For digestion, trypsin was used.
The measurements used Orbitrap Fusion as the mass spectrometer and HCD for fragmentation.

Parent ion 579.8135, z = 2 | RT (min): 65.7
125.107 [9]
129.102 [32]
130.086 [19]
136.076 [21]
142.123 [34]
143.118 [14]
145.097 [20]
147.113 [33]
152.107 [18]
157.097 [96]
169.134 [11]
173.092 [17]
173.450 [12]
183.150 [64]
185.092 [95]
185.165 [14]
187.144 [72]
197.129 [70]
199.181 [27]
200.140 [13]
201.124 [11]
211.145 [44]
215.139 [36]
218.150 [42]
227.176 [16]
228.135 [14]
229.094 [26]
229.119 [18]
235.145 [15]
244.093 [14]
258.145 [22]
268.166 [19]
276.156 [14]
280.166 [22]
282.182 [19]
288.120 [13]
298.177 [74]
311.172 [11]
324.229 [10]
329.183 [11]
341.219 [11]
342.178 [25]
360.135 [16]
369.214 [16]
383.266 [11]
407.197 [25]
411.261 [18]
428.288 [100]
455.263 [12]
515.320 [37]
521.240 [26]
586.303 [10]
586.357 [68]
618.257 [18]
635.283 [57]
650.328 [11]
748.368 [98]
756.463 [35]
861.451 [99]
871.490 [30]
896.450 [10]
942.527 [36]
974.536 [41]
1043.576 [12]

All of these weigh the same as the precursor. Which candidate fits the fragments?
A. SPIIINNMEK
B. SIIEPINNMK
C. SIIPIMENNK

A: SPIIINNMEK. Ion types: b and y; matched: 11 for A, 2 for B and 5 for C.

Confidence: 0.99
Peak identities:
- y7+, 861.451
- y6+, 748.368
- a2+, 157.097
- b2+, 185.092
- b3+, 298.177
- y5+, 635.283
- y8+, 974.536
- y1+, 147.113
- y1-H2O+, 129.102
- y4+, 521.240
- INN internal, 342.178
- y3+, 407.197
- b3-H2O+, 280.166
- y2-H2O+, 258.145
- y1-NH3+, 130.086
- b4+, 411.261
- y5-NH3+, 618.257
- NNM internal, 360.135
- y2+, 276.156
- IINN internal, 455.263
- IIN internal, 341.219
- a4+, 383.266
- PII internal, 324.229
Another precursor seems to contribute: LTADGIASPIAK (2+, m/z 578.83): b2+ 215.139, y2+ 218.150, y4+ 428.288, y5+ 515.320, y6+ 586.357, y8+ 756.463, y9+ 871.490, y10+ 942.527, y11+ 1043.576